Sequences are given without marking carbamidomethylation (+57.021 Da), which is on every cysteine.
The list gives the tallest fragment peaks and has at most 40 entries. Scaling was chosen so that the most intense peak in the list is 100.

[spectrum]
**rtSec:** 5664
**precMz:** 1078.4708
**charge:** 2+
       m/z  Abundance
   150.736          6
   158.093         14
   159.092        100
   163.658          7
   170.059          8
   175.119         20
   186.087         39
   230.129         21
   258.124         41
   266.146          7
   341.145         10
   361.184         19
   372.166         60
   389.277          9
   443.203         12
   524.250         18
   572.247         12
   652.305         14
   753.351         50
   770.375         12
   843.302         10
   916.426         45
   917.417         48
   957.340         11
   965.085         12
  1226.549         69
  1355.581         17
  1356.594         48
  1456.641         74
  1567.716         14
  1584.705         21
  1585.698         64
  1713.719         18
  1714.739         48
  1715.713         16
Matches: {"WANAEQTEFYYTQYGER": "99%"}
Precursor mass error: -0.6 ppm
Cleavages seen: 13 of 16
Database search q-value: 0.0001
Protein: Tol-Pal system protein TolB (tolB, O25751)
Observed mass: 2154.927 Da
What each peak is:
mz,ion
158.09,y1-NH3+
159.09,Imm-W
175.12,y1+
186.09,internal AN
230.13,a2+
258.12,b2+
361.18,y3+
372.17,b3+
443.20,b4+
524.25,y4+
572.25,b5+
652.31,y5+
753.35,y6+
916.43,y7+
1226.55,y9+
1355.58,y10+
1456.64,y11+
1584.71,y12+
1713.72,y13+

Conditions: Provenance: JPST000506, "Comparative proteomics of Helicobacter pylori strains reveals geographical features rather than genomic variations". Sample conditions: organism: Helicobacter pylori. Proteins were proteolysed with trypsin.